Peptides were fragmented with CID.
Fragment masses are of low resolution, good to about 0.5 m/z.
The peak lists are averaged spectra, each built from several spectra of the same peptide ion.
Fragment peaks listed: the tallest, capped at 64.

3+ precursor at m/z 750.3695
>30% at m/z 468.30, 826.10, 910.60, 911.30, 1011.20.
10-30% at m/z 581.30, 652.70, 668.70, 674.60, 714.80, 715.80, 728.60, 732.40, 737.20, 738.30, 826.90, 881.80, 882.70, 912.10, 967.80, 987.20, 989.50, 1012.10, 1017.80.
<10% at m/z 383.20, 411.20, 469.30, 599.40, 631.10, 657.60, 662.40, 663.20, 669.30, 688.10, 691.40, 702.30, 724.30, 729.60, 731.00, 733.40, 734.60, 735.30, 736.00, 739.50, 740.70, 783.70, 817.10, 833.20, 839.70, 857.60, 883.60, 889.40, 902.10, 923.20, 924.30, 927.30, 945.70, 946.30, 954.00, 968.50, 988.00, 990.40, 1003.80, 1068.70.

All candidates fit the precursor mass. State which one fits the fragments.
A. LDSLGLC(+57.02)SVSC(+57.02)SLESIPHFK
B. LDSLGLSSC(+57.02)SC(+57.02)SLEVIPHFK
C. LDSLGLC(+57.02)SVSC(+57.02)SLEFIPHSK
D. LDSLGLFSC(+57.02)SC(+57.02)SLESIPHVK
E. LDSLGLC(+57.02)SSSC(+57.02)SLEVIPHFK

C, sequence LDSLGLC(+57.02)SVSC(+57.02)SLEFIPHSK.

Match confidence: very high, 99%
Explained peaks:
468.30	y4
469.30	y4 13C
581.30	y5
599.40	b6
652.70	y11++
674.60	y18+++
728.60	y6
826.10	y14++
857.60	y7
882.70	y15++ or b16-H2O++
911.30	y16++
945.70	b9
967.80	y17++
1011.20	y18++
1068.70	y19++